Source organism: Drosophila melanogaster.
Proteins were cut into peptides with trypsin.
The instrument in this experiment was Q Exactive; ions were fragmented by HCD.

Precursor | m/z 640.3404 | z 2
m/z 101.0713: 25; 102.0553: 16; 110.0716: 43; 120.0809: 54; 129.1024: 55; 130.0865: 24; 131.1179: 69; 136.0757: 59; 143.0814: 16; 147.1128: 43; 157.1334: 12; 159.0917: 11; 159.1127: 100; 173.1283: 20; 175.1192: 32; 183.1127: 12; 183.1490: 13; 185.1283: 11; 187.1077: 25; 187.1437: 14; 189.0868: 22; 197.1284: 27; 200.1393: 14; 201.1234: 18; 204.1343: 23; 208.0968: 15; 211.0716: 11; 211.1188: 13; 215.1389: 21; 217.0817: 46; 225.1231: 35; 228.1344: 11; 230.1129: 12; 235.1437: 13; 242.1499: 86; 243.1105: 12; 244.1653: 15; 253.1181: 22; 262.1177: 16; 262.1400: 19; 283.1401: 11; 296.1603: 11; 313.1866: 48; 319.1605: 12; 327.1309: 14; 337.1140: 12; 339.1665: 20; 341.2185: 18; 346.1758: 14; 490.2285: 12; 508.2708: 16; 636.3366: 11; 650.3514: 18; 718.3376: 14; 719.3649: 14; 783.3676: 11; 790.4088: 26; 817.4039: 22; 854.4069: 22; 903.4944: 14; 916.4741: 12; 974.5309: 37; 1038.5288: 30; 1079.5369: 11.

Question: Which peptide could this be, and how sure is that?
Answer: LQALAM[Oxidation]QFVDK (99%)

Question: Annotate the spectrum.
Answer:
* 147.1128 = y1 +K
* 262.1400 = y2 +D
* 636.3366 = y5 +QFV
* 783.3676 = y6 +M[Oxidation]
* 854.4069 = y7 +A
* 1038.5288 = y9 +AL
* 242.1499 = b2 +LQ
* 313.1866 = b3 +A
* 129.1024 = y1-H2O
* 130.0865 = y1-NH3
* 790.4088 = y7-CH4SO
* 903.4944 = y8-CH4SO
* 974.5309 = y9-CH4SO
* 225.1231 = b2-NH3
* 296.1603 = b3-NH3
* 490.2285 = internal QFVD
* 101.0713 = immonium Q
* 120.0809 = immonium F

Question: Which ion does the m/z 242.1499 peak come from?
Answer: Peak m/z 242.1499 -> b2: the first 2 residues (LQ), charge 1+.

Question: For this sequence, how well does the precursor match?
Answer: Error in ppm: +1.6 (calculated m/z 640.3394).

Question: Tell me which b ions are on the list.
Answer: b2 and b3.